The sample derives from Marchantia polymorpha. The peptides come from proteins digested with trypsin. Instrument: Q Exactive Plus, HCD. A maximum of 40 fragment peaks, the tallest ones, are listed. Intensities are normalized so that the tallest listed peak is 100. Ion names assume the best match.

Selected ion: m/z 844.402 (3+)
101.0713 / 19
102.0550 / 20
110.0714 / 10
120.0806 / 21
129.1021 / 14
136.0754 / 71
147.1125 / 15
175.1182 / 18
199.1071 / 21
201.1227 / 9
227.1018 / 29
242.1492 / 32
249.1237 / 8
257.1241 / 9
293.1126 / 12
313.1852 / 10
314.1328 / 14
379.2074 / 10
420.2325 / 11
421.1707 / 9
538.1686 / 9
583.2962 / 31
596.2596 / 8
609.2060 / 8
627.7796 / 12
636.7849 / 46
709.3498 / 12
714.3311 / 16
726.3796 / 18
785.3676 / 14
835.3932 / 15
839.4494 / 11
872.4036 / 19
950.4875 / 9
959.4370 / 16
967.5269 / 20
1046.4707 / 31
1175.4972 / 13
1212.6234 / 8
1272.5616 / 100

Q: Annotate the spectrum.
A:
m/z 175.1182: y1
m/z 379.2074: y3
m/z 583.2962: y5
m/z 714.3311: y6
m/z 785.3676: y7
m/z 872.4036: y8
m/z 959.4370: y9
m/z 1046.4707: y10
m/z 1272.5616: y12
m/z 636.7849: y12 2+
m/z 242.1492: b2
m/z 726.3796: b7
m/z 627.7796: y12-H2O 2+
m/z 709.3498: b7-NH3
m/z 950.4875: b9-NH3
m/z 199.1071: int. EP-CO
m/z 227.1018: int. EP
m/z 293.1126: int. YE
m/z 313.1852: int. ALQ
m/z 314.1328: int. PES
m/z 421.1707: int. QYE
m/z 101.0713: immonium Q
m/z 102.0550: immonium E
m/z 120.0806: immonium F
m/z 136.0754: immonium Y

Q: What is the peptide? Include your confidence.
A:
#1 LQLNDAALQYEPESSSAMGFGFR (prob. 99%)